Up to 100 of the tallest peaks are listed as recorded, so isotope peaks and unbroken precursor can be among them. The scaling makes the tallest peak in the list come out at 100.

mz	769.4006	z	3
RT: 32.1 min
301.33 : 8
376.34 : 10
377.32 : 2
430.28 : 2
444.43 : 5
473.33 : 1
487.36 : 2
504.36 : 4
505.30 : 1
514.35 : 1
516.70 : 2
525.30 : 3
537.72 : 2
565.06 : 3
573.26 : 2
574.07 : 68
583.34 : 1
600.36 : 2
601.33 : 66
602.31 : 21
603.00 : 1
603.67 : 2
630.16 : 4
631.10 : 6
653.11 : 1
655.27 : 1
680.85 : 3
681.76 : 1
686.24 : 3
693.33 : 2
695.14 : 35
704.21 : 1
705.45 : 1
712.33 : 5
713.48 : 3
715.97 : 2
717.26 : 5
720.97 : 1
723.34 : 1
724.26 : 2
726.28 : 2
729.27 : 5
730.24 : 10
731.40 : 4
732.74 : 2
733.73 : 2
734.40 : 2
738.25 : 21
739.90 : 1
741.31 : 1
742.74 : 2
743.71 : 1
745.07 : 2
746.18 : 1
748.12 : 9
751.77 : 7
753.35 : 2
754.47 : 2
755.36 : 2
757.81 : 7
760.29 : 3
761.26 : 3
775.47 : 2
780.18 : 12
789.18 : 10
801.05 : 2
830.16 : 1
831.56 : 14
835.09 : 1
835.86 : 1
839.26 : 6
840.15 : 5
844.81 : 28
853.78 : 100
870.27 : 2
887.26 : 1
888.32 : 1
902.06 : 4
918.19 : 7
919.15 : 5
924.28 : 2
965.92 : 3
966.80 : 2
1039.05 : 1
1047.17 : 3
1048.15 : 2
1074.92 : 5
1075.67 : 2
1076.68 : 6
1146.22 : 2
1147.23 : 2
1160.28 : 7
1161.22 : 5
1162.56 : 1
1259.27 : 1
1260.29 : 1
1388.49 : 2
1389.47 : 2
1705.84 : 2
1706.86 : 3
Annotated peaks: 376.34 y1 +K[+229.1629], 504.36 y2 +Q, 601.33 y3 +P, 301.33 y3(2+), 730.24 y4 +E, 831.56 y5 +T, 574.07 b9(2+), 695.14 b11(2+) +IE, 738.25 b12(2+) +S, 789.18 b13(2+) +T, 1705.84 b14 +E, 853.78 b14(2+), 902.06 b15(2+) +P, 965.92 b16(2+) +Q, 712.33 y4-18, 729.27 b12-18(2+), 780.18 b13-18(2+) or b13-17(2+), 844.81 b14-17(2+) or b14-18(2+), 377.32 y1 isotope, 505.30 y2 isotope, 602.31 y3 isotope, 731.40 y4 isotope, 1706.86 b14 isotope
ID: [+229.1629]-SRPTSEGSDIESTEPQK[+229.1629]
Assignment confidence: 99%
Modified residues: a TMT 6/10/11-plex tag on the N-terminus and a TMT 6/10/11-plex tag on K17
Monoisotopic mass: 2305.1803 Da
Bond coverage: 7 of 16
From protein: La-related protein 7 (LARP7, Q4G0J3)
Residues: 254-270
Organism: Homo sapiens
Order taken from the database: S1-D9, I10-E11

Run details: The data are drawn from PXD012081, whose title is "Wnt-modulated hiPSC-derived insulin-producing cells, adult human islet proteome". The specimen is from Homo sapiens. Experimental condition: run type: fraction series; material: hiPSC-derived pancreatic endocrine cells and adult pancreatic islets (mixed in TMT pool); extract: basic pH reversed-phase peptide fraction. Proteolytic enzyme: trypsin. Instrument: Orbitrap Fusion, CID. Fragment tolerance: 0.5 m/z.